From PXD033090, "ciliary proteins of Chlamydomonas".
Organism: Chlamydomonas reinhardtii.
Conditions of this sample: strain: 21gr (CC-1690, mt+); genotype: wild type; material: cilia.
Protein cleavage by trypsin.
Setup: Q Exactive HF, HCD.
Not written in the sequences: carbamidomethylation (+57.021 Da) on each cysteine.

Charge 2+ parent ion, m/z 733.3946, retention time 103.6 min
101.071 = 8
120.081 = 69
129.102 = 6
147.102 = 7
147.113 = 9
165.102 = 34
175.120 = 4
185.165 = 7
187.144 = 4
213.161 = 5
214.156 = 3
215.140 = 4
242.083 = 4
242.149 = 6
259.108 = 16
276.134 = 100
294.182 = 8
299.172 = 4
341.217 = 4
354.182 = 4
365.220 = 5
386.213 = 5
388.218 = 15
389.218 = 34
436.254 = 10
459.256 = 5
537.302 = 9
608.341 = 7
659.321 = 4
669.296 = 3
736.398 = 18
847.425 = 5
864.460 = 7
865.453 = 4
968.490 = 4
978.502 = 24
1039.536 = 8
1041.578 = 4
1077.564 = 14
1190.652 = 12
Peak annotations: y1 (147.113), y2 (294.182), y3 (365.220), y4 (436.254), y5 (537.302), y6 (608.341), y8 (736.398), y9 (864.460), y10 (978.502), y11 (1077.564), y12 (1190.652), b2 (276.134), b3 (389.218), y1-18 (129.102), y9-17 (847.425), b2-17 (259.108), internal LV-28 (185.165), internal LV (213.161), internal QL-28 (214.156), internal QL (242.149), internal QLV (341.217), imm(Q) (101.071), imm(F) (120.081)
Proposed sequence: FQLVNQGAATAAFK
Estimated probability: 0.99
Mods: none; Calculated monoisotopic mass: 1464.7725 Da; Share of listed intensity explained: 77%; Bond coverage: 11 of 13; Source protein: Calponin-homology (CH) domain-containing protein (CHLRE_17g704300v5, A0A2K3CP55)